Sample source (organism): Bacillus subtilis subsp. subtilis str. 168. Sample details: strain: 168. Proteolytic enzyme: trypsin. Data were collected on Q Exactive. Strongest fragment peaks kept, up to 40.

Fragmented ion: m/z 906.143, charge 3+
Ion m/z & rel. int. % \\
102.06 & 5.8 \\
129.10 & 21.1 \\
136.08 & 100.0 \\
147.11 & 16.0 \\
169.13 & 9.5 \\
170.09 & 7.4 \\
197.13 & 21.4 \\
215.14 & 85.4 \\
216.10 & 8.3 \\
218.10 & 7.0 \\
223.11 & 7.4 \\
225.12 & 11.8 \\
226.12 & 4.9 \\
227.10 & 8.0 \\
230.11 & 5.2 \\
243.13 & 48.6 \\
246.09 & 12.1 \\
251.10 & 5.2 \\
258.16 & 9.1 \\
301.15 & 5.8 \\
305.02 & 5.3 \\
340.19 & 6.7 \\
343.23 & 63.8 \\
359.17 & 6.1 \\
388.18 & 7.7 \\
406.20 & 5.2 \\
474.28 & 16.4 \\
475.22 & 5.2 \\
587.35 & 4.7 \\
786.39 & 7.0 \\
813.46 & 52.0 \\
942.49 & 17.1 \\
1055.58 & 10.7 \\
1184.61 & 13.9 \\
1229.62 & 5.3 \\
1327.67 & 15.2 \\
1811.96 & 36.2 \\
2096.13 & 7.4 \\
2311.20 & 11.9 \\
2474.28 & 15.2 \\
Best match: ELYSQTQAILNKE[Methyl]EIEPEIMPVK [good]
Elemental formula: C121H198N28O40S | Share of listed intensity explained: 86% | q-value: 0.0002 | From protein: Aspartate-semialdehyde dehydrogenase (asd, Q04797) | Location: 169-191 | Organism: Bacillus subtilis | Order not shown by the fragments: E1-L2, S4-Q5, T6-K12, P17-E18, P21-V22
Labelled peaks:
ion	m/z
a1+	102.06
y1-H2O+	129.10
Imm-Y	136.08
y1+	147.11
int(PV-CO)	169.13
int(PV)	197.13
a2+	215.14
int(SQ)	216.10
int(YS-CO)	223.11
b2-H2O+	225.12
int(EP)	227.10
int(QT)	230.11
b2+	243.13
int(YS)	251.10
int(TQA)	301.15
int(IEP)	340.19
y3+	343.23
b3-H2O+	388.18
b3+	406.20
y4+	474.28
b4-H2O+	475.22
y5+	587.35
y7+	813.46
y8+	942.49
y9+	1055.58
y10+	1184.61
y11+	1327.67
y18+	2096.13
y20+	2311.20
y21+	2474.28